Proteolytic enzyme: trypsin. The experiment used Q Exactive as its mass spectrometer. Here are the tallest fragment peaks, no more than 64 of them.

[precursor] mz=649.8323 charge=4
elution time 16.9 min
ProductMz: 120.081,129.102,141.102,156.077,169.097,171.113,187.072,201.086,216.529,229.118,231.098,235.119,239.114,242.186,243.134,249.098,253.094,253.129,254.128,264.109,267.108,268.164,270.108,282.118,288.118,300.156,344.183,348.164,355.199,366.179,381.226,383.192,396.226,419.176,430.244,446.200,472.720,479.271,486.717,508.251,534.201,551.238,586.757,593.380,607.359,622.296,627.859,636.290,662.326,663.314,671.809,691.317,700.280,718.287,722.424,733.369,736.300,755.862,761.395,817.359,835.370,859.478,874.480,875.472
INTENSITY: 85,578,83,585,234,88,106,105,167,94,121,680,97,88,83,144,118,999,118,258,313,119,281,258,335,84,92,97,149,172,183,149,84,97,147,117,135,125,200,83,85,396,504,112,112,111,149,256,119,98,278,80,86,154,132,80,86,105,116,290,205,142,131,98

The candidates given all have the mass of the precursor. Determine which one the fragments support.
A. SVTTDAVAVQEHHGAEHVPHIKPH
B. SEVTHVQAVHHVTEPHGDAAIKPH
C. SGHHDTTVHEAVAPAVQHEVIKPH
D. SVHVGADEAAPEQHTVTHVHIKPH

SGHHDTTVHEAVAPAVQHEVIKPH, labeled C.

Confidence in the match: 99%
Matched peaks: 253.129 [y2], 235.119 [y2-18], 156.077 [y1], 586.757 [b11^2], 551.238 [b10^2], 267.108 [internal-HE], 817.359 [b8-18], 671.809 [b13^2], 264.109 [b3-18], 282.118 [b3], 636.290 [b12^2], 169.097 [internal-AP], 835.370 [b8], 486.717 [b9^2], 381.226 [y3], 366.179 [internal-VHE], 718.287 [b7-18], 627.859 [y11^2], 430.244 [y7^2], 249.098 [internal-HE-18], 859.478 [y7], 722.424 [y6], 662.326 [internal-PAVQHE], 268.164 [internal-VAP], 253.094 [internal-HD], 254.128 [a3], 593.380 [y5], 755.862 [b15^2], 201.086 [b4-18^2], 239.114 [internal-HE-28], 348.164 [internal-VHE-18], 419.176 [b4], 229.118 [internal-EV], 171.113 [internal-AV], 242.186 [internal-IK], 736.300 [b7], 534.201 [b5], 396.226 [internal-PAVQ], 300.156 [internal-EAV], 141.102 [internal-AP-28]